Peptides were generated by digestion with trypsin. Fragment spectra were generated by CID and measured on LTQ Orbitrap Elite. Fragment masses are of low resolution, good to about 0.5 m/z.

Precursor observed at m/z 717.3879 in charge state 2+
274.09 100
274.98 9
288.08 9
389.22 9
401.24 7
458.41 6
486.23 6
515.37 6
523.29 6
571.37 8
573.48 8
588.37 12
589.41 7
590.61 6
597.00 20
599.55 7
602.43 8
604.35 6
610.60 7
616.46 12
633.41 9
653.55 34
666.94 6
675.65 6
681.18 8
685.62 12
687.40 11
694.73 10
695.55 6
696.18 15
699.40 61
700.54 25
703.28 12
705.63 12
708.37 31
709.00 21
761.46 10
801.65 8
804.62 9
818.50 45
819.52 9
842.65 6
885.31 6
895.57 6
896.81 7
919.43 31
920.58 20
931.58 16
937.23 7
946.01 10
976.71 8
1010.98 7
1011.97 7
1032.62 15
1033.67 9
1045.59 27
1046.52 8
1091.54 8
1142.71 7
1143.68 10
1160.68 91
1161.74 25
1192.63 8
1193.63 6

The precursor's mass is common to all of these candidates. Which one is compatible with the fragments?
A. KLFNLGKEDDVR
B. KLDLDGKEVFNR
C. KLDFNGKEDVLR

KLFNLGKEDDVR (A).

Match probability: 99%
Explained peaks:
ion	m/z
y2	274.09
y5	633.41
y6	761.46
y7	818.50
y8	931.58
y10	1192.63
y10++	597.00
y11++	653.55
b5	616.46
b7	801.65
b10	1160.68
b5-NH3	599.55
b10-H2O	1142.71
b10-NH3	1143.68
y3 or b3	389.22
y9 or b9	1045.59
parent-H2O++	708.37
y7 M+1	819.52
b10 M+1	1161.74
y10 M+1	1193.63